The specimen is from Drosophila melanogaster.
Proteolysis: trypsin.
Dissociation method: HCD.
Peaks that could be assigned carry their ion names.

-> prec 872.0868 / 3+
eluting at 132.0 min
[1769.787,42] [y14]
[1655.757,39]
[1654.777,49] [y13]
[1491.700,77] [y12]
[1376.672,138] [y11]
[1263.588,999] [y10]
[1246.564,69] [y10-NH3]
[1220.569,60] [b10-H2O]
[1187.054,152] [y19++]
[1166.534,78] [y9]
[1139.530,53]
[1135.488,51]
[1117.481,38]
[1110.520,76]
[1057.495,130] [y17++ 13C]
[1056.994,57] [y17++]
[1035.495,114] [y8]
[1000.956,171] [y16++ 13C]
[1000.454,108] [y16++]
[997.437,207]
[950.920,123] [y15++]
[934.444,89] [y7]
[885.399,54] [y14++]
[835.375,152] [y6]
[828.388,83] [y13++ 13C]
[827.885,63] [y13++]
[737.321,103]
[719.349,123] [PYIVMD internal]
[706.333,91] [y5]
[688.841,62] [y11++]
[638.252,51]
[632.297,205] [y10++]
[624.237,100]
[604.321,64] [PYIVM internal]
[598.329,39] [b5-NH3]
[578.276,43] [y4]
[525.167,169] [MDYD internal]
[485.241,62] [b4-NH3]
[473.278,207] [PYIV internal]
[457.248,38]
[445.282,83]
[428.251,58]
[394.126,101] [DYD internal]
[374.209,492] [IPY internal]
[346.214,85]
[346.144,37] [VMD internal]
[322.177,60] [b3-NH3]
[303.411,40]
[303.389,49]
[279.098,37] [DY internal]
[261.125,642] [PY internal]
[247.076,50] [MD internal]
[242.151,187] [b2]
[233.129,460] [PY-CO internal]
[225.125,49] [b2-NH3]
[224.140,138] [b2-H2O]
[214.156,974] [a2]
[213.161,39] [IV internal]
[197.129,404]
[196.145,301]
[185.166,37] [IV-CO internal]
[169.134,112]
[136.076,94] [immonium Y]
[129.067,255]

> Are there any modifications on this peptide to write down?
Yes, the peptide bears carbamidomethylation on C18.

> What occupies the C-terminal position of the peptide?
The residue is lysine (K).

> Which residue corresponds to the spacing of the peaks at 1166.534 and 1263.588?
Difference 97.054, in line with proline (P) (residue mass 97.053).

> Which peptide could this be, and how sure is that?
QIPYIVMDYDIPMTVEQC[Carbamidomethyl]RDK [0.99]

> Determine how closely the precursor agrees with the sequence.
Error +4.1 ppm vs. calculated m/z 872.0832.